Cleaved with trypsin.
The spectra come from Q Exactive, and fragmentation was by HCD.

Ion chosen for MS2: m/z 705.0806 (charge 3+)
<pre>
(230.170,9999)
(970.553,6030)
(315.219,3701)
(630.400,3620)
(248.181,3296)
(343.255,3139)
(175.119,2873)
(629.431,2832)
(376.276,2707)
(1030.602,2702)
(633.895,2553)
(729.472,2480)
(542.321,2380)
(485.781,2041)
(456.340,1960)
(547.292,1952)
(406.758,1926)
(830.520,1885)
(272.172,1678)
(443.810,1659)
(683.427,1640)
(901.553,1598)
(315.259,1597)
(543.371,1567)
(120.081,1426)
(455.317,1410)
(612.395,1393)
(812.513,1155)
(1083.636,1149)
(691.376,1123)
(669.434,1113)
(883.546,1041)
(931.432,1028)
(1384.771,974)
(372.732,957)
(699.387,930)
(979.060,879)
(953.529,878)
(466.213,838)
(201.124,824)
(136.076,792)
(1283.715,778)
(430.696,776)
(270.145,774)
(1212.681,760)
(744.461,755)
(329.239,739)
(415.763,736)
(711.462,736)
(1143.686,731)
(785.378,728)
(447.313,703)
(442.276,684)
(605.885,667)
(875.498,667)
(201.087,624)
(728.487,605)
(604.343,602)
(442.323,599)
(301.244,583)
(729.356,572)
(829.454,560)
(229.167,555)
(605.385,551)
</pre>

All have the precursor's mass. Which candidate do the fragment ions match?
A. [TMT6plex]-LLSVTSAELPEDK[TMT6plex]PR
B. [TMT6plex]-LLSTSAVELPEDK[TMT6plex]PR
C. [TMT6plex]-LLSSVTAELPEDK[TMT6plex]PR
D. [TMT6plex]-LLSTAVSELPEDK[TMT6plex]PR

C. Matches (b and y ions) = 20 for A, 18 for B, 23 for C and 18 for D.

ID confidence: 0.99
Fragment matches: y1 175.12 | internal AE 201.09 | internal LS 201.12 | whole tag 230.17 | y2 272.17 | y3²⁺ 315.22 | a1 315.26 | b1 343.26 | y4²⁺ 372.73 | internal K[TMT6plex]P 455.32 | b2 456.34 | y6²⁺ 485.78 | y7²⁺ 542.32 | b3 543.37 | b4-H2O 612.40 | y3 629.43 | b4 630.40 | internal PEDK[TMT6plex] 699.39 | b5-H2O 711.46 | b5 729.47 | y4 744.46 | b6-H2O 812.51 | y13²⁺ 829.45 | b6 830.52 | b7-H2O 883.55 | b7 901.55 | y6-NH3 953.53 | y6 970.55 | b8 1030.60 | y7 1083.64 | b9 1143.69 | y8 1212.68 | y9 1283.72 | y10 1384.77